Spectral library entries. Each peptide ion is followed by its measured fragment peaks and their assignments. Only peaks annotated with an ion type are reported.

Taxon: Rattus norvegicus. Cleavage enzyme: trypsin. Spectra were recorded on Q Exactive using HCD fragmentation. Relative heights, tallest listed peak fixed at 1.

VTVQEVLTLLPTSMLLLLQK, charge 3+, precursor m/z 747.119
(147.113 0.21) (y1)
(171.113 0.32) (int PT-28)
(173.129 0.12) (a2)
(199.108 0.21) (int PT)
(199.181 0.11) (int LL-28)
(201.124 0.13) (b2)
(215.140 0.07) (int LT)
(227.177 0.11) (int LL)
(258.110 0.08) (int QE)
(258.146 0.15) (y2-17)
(275.170 0.11) (y2)
(282.180 0.09) (b3-18)
(357.178 0.18) (int VQE)
(388.257 0.15) (y3)
(417.182 0.10) (int PTSM)
(501.340 0.24) (y4)
(530.261 0.11) (int PTSML)
(557.293 0.20) (b5)
(614.421 0.19) (y5)
(643.348 0.23) (int PTSMLL)
(656.359 0.13) (b6)
(727.503 0.11) (y6)
(769.451 0.11) (b7)
(852.483 0.46) (b8-18)
(858.539 0.11) (y7)
(870.490 0.11) (b8)
(945.578 0.26) (y8)
(965.567 0.16) (b9-18)
(1046.629 0.19) (y9)
(1143.679 1.00) (y10)
P(correct): 99%

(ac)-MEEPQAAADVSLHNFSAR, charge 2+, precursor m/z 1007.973
(174.058 0.59) (b1)
(175.120 0.22) (y1)
(226.119 1.00) (int PQ)
(303.100 0.43) (b2)
(480.251 0.25) (y4)
(554.249 0.33) (int PQAAAD)
(594.299 0.20) (y5)
(731.352 0.35) (y6)
(931.473 0.52) (y8)
(1030.535 0.35) (y9)
(1145.564 0.45) (y10)
(1216.593 0.59) (y11)
(1287.623 0.66) (y12)
(1358.661 0.36) (y13)
(1583.771 0.55) (y15)
P(correct): 99%

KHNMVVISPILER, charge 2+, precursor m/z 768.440
(175.119 0.50) (y1)
(266.161 0.31) (b2)
(610.307 0.18) (b5)
(704.391 0.28) (y12^2)
(714.413 0.26) (y6)
(827.501 0.34) (y7)
(891.493 0.41) (b8-18)
(926.566 0.70) (y8)
(1025.627 0.45) (y9)
(1156.675 0.43) (y10)
(1270.721 1.00) (y11)
P(correct): 99%

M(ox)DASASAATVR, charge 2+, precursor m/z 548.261
(158.092 0.09) (y1-17)
(159.078 0.07) (int AS)
(173.128 0.66) (int TV-28)
(175.119 0.50) (y1)
(199.072 0.28) (b2-64)
(201.124 0.14) (int TV)
(263.070 0.71) (b2)
(270.109 0.27) (b3-64)
(334.105 0.48) (b3)
(375.236 0.09) (y3)
(403.128 0.12) (b4-18)
(446.271 0.16) (y4)
(517.307 0.13) (y5)
(604.341 0.57) (y6)
(675.375 0.44) (y7)
(762.411 1.00) (y8)
(833.441 0.36) (y9)
(948.468 0.13) (y10)
P(correct): 99%

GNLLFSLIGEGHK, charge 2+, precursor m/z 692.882
(147.113 0.39) (y1)
(155.045 0.20) (b2-17)
(172.072 1.00) (b2)
(257.160 0.25) (a3)
(285.156 0.77) (b3)
(527.255 0.24) (y5)
(640.339 0.18) (y6)
(753.426 0.15) (y7)
(840.458 0.52) (y8)
(987.525 0.74) (y9)
(1100.611 0.21) (y10)
P(correct): 99%